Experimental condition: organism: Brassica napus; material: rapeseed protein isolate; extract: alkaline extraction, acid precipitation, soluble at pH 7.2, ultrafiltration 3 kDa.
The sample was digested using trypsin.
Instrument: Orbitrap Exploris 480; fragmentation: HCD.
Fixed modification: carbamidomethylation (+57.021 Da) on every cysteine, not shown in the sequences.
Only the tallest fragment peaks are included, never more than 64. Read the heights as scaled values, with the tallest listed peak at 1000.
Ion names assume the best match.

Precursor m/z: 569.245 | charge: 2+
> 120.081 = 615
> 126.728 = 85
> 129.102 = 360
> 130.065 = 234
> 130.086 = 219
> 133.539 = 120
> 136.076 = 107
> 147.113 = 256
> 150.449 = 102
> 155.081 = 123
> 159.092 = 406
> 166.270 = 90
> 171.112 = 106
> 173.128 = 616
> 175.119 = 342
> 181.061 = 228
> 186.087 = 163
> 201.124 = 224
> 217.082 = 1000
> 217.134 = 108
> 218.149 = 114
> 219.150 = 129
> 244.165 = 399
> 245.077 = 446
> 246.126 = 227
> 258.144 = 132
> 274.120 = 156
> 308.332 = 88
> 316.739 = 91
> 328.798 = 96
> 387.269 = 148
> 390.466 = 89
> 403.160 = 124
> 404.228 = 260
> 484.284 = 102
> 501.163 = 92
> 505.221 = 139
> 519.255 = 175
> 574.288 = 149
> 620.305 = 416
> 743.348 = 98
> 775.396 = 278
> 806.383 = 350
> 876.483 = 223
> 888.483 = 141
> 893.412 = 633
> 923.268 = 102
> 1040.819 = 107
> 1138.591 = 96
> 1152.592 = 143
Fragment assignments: 147.113 = y1, 218.149 = y2, 404.228 = y3, 519.255 = y4, 620.305 = y5, 806.383 = y6, 893.412 = y7, 245.077 = b2, 129.102 = y1-H2O, 130.086 = y1-NH3, 201.124 = y2-NH3, 217.082 = a2, 274.120 = SW internal, 403.160 = ESW internal, 159.092 = imm. W
Putative peptide: DESWTDWAK
Confidence: 0.99
Cleavages seen: 7 of 8 | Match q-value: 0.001